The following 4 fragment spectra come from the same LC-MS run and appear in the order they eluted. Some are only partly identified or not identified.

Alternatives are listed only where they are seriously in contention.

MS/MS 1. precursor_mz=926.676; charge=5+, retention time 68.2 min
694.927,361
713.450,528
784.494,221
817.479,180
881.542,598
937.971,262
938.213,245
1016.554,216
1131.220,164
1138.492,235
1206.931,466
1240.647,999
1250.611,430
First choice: [+304.2071]-RK[+304.2071]PSVPDSASPADDSFVDPGERLY[+79.9663]DLNMPAYVK[+304.2071], toss-up
Ion assignments:
694.927,361 (b7++)
713.450,528 (y3+)
784.494,221 (y4+)
817.479,180 (b10++)
881.542,598 (y5+)
937.971,262 (none)
938.213,245 (none)
1016.554,216 (b14++)
1131.220,164 (none)
1138.492,235 (none)
1206.931,466 (none)
1240.647,999 (b18++)
1250.611,430 (none)

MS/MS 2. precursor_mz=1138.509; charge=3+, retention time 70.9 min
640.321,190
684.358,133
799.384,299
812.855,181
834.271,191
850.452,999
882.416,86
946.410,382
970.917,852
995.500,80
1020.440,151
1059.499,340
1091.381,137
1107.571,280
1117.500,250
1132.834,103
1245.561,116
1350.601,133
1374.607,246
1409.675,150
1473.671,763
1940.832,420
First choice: [+304.2071]-SYEDM[+15.9949]IGEEVPSDQYY[+79.9663]WAPLAQHER, likely; alternatively [+304.2071]-SYEDM[+15.9949]IGEEVPSDQY[+79.9663]YWAPLAQHER, long shot
The fragments leave the site open.
Ion assignments, assuming the first:
640.321,190 (y5+)
684.358,133 (b3+)
799.384,299 (b4+)
812.855,181 (y12-NH3++)
834.271,191 (PSDQYY[+79.9663] internal)
850.452,999 (y7+)
882.416,86 (b5-CH4SO+)
946.410,382 (b5+)
970.917,852 (y15++)
995.500,80 (b6-CH4SO+)
1020.440,151 (none)
1059.499,340 (b6+)
1091.381,137 (none)
1107.571,280 (y9+)
1117.500,250 (none)
1132.834,103 (precursor-NH3+++)
1245.561,116 (b8+)
1350.601,133 (y10+)
1374.607,246 (b9+)
1409.675,150 (b10-CH4SO+)
1473.671,763 (b10+)
1940.832,420 (y15+)

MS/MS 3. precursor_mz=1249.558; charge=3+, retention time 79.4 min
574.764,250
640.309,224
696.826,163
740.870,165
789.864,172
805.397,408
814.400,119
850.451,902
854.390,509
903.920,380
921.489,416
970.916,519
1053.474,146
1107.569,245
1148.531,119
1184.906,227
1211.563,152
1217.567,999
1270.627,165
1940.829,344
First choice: [+304.2071]-LRS[+79.9663]YEDMIGEEVPSDQY[+79.9663]YWAPLAQHER, toss-up; alternatively [+304.2071]-LRSY[+79.9663]EDMIGEEVPSDQY[+79.9663]YWAPLAQHER, long shot; alternatively [+304.2071]-LRS[+79.9663]YEDMIGEEVPSDQYY[+79.9663]WAPLAQHER, long shot
The fragments leave the site open.
Ion assignments, assuming the first:
574.764,250 (b6++)
640.309,224 (y5+)
696.826,163 (b8++)
740.870,165 (b10-H3PO4++)
789.864,172 (b10++)
805.397,408 (b11-H3PO4++)
814.400,119 (none)
850.451,902 (y7+)
854.390,509 (b11++)
903.920,380 (b12++)
921.489,416 (y8+)
970.916,519 (y15++)
1053.474,146 (b15++)
1107.569,245 (y9+)
1148.531,119 (b6+)
1184.906,227 (none)
1211.563,152 (none)
1217.567,999 (none)
1270.627,165 (y10+)
1940.829,344 (y15+)

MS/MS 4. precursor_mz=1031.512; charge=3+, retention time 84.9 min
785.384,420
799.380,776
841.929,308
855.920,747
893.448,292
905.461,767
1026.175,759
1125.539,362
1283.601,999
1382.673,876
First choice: [+304.2071]-LTTPTY[+79.9663]GDLNHLVSATMSGVTTC[+57.0215]LR, toss-up
Ion assignments:
785.384,420 (none)
799.380,776 (b11++)
841.929,308 (none)
855.920,747 (b12++)
893.448,292 (y8+)
905.461,767 (b13++)
1026.175,759 (none)
1125.539,362 (y10+)
1283.601,999 (y12+)
1382.673,876 (y13+)

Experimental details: Sample species: Homo sapiens. Phosphoproteomics study of how lung adenocarcinoma cells with ROS1 fusions adapt their signalling shortly after ALK/ROS1 kinase inhibition, focusing on Mig6 and EGFR feedback. Patient-derived ROS1 fusion cells (Cuto28) were treated with DMSO, afatinib, crizotinib or entrectinib, alone or combined with afatinib, in triplicate. The samples were TMT-multiplexed with a pooled boosting channel and profiled for tyrosine and global phosphorylation. Digestion: trypsin. What were the spectra measured on? Q Exactive.